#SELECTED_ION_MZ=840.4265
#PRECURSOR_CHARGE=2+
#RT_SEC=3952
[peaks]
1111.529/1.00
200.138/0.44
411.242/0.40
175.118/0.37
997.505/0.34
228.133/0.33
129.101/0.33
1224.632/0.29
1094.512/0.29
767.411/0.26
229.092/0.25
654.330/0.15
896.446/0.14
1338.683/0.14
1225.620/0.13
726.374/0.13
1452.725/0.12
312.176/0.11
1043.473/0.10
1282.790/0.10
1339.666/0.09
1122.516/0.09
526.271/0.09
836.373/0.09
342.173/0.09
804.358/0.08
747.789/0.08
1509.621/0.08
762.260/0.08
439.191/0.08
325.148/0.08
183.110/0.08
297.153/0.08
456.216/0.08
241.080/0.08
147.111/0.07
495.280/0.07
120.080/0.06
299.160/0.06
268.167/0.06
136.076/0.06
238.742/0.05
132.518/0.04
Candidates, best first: {"NLNNINTELQDVHR": "confident"}
Elemental formula: C69H114N24O25; Matched intensity: 71%; Bonds covered: 12 of 13; Protein match: SEC22 (MEDL_54080, A0A8S3UHH1); Residues: 133-146; Observed mass: 1678.838 Da
Peak assignments: 175.118 (y_1), 312.176 (y_2), 411.242 (y_3), 526.271 (y_4), 654.330 (y_5), 767.411 (y_6), 896.446 (y_7), 997.505 (y_8), 1111.529 (y_9), 1224.632 (y_10), 1338.683 (y_11), 1452.725 (y_12), 228.133 (b_2), 342.173 (b_3), 456.216 (b_4), 1094.512 (y_9-NH3), 325.148 (b_3-NH3), 439.191 (b_4-NH3), 200.138 (a_2), 229.092 (int NN)

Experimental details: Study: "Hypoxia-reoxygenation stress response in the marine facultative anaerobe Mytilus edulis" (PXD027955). The material is from Mytilus edulis. Sample conditions: material: digestive gland mitochondria; extract: phosphoprotein enrichment; treatment: normoxic control. Digestion of the proteins employed trypsin. Measured on Q Exactive.